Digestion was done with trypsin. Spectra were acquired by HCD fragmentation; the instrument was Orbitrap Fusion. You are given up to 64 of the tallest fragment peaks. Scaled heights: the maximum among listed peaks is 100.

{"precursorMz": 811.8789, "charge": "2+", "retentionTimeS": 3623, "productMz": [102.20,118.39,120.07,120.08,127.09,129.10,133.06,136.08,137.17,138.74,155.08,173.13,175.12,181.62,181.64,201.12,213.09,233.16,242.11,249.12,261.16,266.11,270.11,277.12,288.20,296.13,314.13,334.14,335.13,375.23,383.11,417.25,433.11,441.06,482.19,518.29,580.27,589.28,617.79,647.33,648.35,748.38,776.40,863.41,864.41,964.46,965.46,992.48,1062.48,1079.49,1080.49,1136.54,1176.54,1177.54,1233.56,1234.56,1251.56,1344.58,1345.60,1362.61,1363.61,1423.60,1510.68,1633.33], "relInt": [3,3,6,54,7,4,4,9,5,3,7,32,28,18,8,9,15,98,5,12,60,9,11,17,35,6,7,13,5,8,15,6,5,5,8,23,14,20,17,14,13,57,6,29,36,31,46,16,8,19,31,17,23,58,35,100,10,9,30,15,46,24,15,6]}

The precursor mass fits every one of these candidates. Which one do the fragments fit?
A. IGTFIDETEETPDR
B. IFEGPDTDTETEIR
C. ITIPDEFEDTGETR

IFEGPDTDTETEIR, labeled B. Ion types: b and y; matched: 2 for A, 13 for B and 1 for C.

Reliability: 0.99
Identified fragments: 233.16 = a2, 261.16 = b2, 748.38 = y6, 120.08 = immonium F, 1233.56 = y11, 288.20 = y2, 964.46 = y8, 863.41 = y7, 175.12 = y1, 518.29 = y4, 1176.54 = y10, 1079.49 = y9, 277.12 = internal FE, 213.09 = internal PD, 1362.61 = y12, 647.33 = y5, 580.27 = y10-NH3(2+), 334.14 = internal FEG, 249.12 = internal FE-CO, 270.11 = internal GPD, 1344.58 = y12-H2O, 127.09 = internal GP-CO, 155.08 = internal GP, 417.25 = y3